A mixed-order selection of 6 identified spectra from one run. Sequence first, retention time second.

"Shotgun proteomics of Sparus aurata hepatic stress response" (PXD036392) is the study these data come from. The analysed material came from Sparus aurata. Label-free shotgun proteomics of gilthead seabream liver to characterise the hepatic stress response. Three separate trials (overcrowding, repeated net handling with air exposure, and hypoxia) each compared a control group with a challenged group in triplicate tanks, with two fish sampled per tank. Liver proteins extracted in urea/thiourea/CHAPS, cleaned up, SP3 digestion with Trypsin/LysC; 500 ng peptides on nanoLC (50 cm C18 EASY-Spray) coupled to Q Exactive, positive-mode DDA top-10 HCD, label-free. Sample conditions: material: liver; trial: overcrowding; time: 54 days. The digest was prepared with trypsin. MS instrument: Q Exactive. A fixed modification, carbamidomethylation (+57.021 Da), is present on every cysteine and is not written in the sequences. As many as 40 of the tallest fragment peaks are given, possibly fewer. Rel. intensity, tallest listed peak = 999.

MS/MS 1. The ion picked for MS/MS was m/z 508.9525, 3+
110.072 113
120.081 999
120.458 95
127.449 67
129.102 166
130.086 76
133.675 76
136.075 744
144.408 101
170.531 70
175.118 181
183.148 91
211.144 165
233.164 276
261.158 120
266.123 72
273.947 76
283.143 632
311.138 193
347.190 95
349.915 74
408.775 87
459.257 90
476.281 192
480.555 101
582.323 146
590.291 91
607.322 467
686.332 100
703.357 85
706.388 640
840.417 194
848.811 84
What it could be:
1) IFTPLLHQVEAEK (confidence 0.99)
Peaks accounted for: {"imm. H": 110.072, "imm. F": 120.081, "y1-H2O": 129.102, "y1-NH3": 130.086, "int PL-CO": 183.148, "int PL": 211.144, "a2": 233.164, "b2": 261.158, "int HQ": 266.123, "y3": 347.190, "b4": 459.257, "y10++": 582.323, "y6-NH3": 686.332, "y6": 703.357, "y7": 840.417}
Retention time: 81.2 min

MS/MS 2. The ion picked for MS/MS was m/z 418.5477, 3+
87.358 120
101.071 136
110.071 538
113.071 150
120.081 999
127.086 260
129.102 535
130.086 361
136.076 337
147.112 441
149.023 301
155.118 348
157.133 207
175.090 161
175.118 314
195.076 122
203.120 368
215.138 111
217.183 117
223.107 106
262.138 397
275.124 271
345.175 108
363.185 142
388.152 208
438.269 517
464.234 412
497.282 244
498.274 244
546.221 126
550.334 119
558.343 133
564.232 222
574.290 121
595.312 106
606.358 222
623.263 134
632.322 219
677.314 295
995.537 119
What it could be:
1) HHMTGLITTDK (confidence 0.99)
Peaks accounted for: {"imm. H": 110.071, "y1-H2O": 129.102, "y1-NH3": 130.086, "y1": 147.112, "y2": 262.138, "b2": 275.124, "y3-H2O": 345.175, "y3": 363.185, "b3-H2O": 388.152, "y4": 464.234, "b5-H2O": 546.221, "b5": 564.232, "b6": 677.314}
Retention time: 23.7 min

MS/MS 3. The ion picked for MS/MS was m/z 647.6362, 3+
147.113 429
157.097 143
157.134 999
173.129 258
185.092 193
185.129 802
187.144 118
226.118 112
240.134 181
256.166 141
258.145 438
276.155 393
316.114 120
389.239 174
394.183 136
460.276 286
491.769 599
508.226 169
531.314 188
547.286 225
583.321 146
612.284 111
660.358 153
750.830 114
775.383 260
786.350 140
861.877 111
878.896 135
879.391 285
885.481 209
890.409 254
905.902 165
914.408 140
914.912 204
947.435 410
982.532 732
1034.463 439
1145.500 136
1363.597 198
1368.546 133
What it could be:
1) LAANAHNSQSGDDEAAIEK (confidence 0.99)
Peaks accounted for: {"y1": 147.113, "a2": 157.134, "b2": 185.129, "b3": 256.166, "y2-H2O": 258.145, "y2": 276.155, "int DEA": 316.114, "y3": 389.239, "int ANAH": 394.183, "y4": 460.276, "y5": 531.314, "y6": 660.358, "y14++": 750.830, "y7": 775.383, "y15++": 786.350, "y17++": 878.896, "y8": 890.409, "y18-NH3++": 905.902, "y18++": 914.408, "y18++ iso1": 914.912, "y9": 947.435, "y10": 1034.463, "y11-NH3": 1145.500, "y13": 1363.597}
Retention time: 21.1 min

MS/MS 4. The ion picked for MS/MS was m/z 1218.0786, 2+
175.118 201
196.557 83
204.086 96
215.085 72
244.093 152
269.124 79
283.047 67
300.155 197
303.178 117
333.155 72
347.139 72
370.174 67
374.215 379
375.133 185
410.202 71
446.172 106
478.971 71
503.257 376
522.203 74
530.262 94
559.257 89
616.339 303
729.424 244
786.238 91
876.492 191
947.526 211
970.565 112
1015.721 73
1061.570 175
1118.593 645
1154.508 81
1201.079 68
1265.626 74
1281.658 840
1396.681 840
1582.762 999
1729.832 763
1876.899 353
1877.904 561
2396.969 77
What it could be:
1) LADAGMFFWDYGNAFLLEAQR (confidence 0.99)
Peaks accounted for: {"y1": 175.118, "int DAG": 244.093, "b3": 300.155, "y2": 303.178, "int NAF": 333.155, "y3": 374.215, "int DAGM": 375.133, "b5-H2O": 410.202, "y4": 503.257, "b6": 559.257, "y5": 616.339, "y6": 729.424, "y7": 876.492, "y8": 947.526, "y9": 1061.570, "y10": 1118.593, "y11": 1281.658, "y12": 1396.681, "y13": 1582.762, "y14": 1729.832, "y15": 1876.899, "y15 iso1": 1877.904}
Retention time: 149.7 min

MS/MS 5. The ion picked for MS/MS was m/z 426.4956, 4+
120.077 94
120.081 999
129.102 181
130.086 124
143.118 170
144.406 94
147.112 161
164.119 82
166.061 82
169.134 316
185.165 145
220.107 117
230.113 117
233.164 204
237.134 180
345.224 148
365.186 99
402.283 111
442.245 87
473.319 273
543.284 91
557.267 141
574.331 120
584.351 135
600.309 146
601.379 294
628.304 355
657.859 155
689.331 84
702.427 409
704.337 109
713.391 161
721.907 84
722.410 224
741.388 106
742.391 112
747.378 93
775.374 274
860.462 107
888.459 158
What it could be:
1) IFGIDRDAITQAVRK (confidence 0.99)
Peaks accounted for: {"imm. F": 120.081, "y1-H2O": 129.102, "y1-NH3": 130.086, "y1": 147.112, "int TQ": 230.113, "a2": 233.164, "y3": 402.283, "y4": 473.319, "b10-NH3++": 543.284, "y5-NH3": 584.351, "y5": 601.379, "y6": 702.427, "y13-NH3++": 713.391, "y13++": 721.907, "a8": 860.462, "b8": 888.459}
Retention time: 80.5 min

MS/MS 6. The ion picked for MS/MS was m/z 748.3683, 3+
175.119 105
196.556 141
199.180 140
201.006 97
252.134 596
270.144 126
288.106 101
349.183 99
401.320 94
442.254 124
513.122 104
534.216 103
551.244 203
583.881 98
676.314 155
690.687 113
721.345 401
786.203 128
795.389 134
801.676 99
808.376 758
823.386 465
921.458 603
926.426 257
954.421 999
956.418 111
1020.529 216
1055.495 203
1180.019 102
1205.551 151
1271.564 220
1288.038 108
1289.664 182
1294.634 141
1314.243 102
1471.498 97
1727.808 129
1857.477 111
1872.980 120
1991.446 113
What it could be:
1) RNANGYFMPATVISGISDSSR (confidence 0.99)
Peaks accounted for: {"y1": 175.119, "int PAT-H2O": 252.134, "int PAT": 270.144, "y3": 349.183, "y5-NH3": 534.216, "y5": 551.244, "b6": 676.314, "y7": 721.345, "a7": 795.389, "y8": 808.376, "b7": 823.386, "y9": 921.458, "a8": 926.426, "b8": 954.421, "y10": 1020.529, "b11-H2O": 1205.551, "y13": 1289.664}
Retention time: 104.8 min